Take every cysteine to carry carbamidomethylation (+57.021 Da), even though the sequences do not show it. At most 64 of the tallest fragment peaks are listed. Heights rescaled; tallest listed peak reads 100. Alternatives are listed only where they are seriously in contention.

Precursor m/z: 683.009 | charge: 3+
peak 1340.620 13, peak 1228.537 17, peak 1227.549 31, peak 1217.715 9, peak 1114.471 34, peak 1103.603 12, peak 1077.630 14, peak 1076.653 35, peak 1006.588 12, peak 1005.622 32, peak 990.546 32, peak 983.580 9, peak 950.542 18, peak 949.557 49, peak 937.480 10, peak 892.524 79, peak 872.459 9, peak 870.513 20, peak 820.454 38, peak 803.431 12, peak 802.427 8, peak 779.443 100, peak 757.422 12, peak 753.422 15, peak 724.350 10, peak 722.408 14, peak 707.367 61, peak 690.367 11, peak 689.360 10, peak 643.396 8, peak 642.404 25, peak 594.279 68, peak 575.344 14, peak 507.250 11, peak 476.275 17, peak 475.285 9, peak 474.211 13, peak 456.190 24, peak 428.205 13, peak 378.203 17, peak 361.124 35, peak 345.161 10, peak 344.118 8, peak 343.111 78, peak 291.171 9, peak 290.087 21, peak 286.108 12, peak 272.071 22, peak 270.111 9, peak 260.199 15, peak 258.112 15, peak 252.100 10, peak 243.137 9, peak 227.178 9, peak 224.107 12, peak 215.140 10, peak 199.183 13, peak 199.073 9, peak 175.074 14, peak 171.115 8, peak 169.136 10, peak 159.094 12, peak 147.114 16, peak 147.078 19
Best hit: SSEEMGHWLGLLLSESGSK
Estimated probability: 99%
Could also be: n/a
PTMs: none
Formula: C88H139N23O31S
Calculated monoisotopic mass: 2045.9728 Da
Share of listed intensity explained: 32%
Cleavages seen: 11 of 18
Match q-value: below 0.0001
Protein: Actin filament-associated protein 1-like 2 (AFAP1L2, Q8N4X5)
Species: Homo sapiens
Observed mass: 2046.005 Da
Order not shown by the fragments: E4-L9, G17-S18
Fragment ions:
  147.078 a2+
  147.114 y1+
  159.094 imm(W)
  175.074 b2+
  286.108 b3-H2O+
  291.171 y3+
  378.203 y4+
  507.250 y5+
  594.279 y6+
  689.360 y7-H2O+
  707.367 y7+
  802.427 y8-H2O+
  803.431 y8-NH3+
  820.454 y8+
  872.459 y16++
  990.546 y10+
  1114.471 b10+
  1227.549 b11+
  1340.620 b12+

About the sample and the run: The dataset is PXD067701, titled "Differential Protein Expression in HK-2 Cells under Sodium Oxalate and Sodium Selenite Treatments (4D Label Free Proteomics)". Taxon: Homo sapiens. Sample details: strain: HK-2; material: cells. Digestion protease: trypsin. Acquisition details: instrument Q Exactive, fragmentation HCD.